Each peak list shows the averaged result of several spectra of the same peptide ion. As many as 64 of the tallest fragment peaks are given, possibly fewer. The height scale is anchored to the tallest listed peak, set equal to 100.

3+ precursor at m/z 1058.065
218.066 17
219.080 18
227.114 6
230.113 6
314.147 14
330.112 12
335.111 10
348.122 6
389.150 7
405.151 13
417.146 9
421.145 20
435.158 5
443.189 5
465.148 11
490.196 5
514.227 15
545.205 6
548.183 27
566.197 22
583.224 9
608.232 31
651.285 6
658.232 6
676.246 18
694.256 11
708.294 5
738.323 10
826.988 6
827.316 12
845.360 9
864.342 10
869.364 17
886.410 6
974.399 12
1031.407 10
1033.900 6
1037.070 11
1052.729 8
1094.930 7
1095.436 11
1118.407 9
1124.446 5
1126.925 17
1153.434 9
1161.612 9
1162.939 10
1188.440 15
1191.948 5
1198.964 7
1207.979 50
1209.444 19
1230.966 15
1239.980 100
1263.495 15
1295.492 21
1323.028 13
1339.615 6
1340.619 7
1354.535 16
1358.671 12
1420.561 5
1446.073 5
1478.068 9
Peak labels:
y2: 227.11
y3: 314.15
y4: 443.19
y5: 514.23
y6: 651.29
y7: 738.32
y8: 869.36
y11: 1188.44
y19(2+): 1033.90
y21(2+): 1126.93
y23(2+): 1239.98
y25(2+): 1354.54
b2: 219.08
b4: 465.15
b5: 566.20
b6: 694.26
y11-CH4SO: 1124.45
y21-CH4SO(2+): 1094.93
y23-CH4SO(2+): 1207.98
y23-H2O(2+): 1230.97
y24-NH3(2+): 1295.49
b5-H2O: 548.18
b6-H2O: 676.25
b22-NH3(2+): 1209.44
int. TQ: 230.11
int. DMT-H2O: 330.11
int. DMT: 348.12
y21-CH4SO(2+) M+1: 1095.44
Ranking:
- SMDMTQPEGEHSAHEGMEGM(ox)DMSHAESAH [fairly high, 90%]
- SMDMTQPEGEHSAHEGM(ox)EGMDMSHAESAH [very low, 5%]
Same sequence; the site is what is uncertain.
Modified residues: oxidation on M20; Explained intensity: 58%; Cleavages seen: 14 of 28; Protein match: Cytochrome bo(3) ubiquinol oxidase subunit 2 (cyoA, P0ABJ1); Protein positions: 287-315; Protein's organism: Escherichia coli

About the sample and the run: Derived from Escherichia coli. The fragmentation method was HCD.